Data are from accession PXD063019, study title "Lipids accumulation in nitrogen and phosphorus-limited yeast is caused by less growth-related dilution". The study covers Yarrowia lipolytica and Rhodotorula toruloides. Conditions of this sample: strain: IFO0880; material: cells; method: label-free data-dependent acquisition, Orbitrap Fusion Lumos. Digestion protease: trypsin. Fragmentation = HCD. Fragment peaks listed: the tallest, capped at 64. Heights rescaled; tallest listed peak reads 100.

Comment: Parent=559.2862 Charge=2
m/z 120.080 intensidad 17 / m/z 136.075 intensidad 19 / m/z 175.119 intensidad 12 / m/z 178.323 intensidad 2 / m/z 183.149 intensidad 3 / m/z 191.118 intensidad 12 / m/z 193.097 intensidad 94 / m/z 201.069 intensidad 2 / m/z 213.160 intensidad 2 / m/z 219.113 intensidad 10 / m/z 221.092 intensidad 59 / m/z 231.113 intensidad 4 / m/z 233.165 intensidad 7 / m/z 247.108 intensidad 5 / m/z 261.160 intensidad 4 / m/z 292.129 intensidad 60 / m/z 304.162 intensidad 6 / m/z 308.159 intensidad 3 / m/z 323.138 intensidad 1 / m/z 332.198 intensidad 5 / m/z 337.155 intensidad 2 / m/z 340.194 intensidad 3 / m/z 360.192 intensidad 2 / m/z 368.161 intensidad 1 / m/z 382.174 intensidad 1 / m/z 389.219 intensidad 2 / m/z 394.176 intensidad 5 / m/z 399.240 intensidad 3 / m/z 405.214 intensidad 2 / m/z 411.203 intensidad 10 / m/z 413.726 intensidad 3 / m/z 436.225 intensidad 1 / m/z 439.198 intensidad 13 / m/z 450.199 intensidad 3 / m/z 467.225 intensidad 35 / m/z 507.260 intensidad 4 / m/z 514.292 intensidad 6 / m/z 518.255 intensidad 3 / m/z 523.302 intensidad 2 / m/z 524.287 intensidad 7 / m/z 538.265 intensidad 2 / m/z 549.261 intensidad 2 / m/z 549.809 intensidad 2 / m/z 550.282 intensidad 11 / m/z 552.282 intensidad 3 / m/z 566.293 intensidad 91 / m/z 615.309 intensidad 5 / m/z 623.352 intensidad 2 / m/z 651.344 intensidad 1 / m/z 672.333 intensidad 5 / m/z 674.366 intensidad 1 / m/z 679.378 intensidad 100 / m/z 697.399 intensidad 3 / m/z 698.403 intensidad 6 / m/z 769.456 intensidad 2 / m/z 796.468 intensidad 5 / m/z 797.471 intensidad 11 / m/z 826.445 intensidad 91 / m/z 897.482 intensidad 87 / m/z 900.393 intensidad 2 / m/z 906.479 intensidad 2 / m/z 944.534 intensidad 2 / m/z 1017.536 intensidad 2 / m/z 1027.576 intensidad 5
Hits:
1) GYAFIVYER | almost certain, 99%
Calculated mass: 1116.5604 Da | Order taken from the database: G1-Y2
Fragment annotation:
  120.080 immonium F
  136.075 immonium Y
  175.119 y1
  191.118 internal AF-CO
  193.097 a2
  213.160 internal IV
  219.113 internal AF
  221.092 b2
  233.165 internal FI-CO
  261.160 internal FI
  292.129 b3
  304.162 y2
  332.198 internal AFI
  340.194 y5++
  382.174 internal YAF
  405.214 y6-NH3++
  411.203 a4
  413.726 y6++
  439.198 b4
  450.199 y3-NH3
  467.225 y3
  524.287 a5
  549.261 y4-NH3
  550.282 p-H2O++
  552.282 b5
  566.293 y4
  623.352 a6
  651.344 b6
  679.378 y5
  826.445 y6
  897.482 y7